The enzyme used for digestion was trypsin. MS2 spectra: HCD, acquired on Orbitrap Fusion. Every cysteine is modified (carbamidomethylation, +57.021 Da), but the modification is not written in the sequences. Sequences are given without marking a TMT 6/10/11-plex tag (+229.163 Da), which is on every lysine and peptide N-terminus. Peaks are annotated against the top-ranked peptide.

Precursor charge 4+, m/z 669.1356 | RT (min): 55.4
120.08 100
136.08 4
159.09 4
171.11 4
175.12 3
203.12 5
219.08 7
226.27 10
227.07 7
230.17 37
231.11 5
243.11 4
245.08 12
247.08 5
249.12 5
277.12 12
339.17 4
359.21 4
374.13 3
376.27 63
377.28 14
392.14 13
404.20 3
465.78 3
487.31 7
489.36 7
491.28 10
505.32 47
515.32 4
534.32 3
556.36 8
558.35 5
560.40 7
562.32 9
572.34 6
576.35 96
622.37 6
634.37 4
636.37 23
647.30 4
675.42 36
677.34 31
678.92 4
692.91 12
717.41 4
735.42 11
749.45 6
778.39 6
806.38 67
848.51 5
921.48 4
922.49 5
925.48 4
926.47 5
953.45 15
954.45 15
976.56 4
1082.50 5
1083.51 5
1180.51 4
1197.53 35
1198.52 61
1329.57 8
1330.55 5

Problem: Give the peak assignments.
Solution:
m/z 376.27: y1+
m/z 489.36: y2+
m/z 560.40: y3+
m/z 675.42: y4+
m/z 359.21: b1+
m/z 465.78: b4++
m/z 515.32: b5++
m/z 572.34: b6++
m/z 636.37: b7++
m/z 692.91: b8++
m/z 749.45: b9++
m/z 230.17: intact tag

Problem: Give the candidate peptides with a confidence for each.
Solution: EVDKVNQIINNCIDALK
How sure: 99%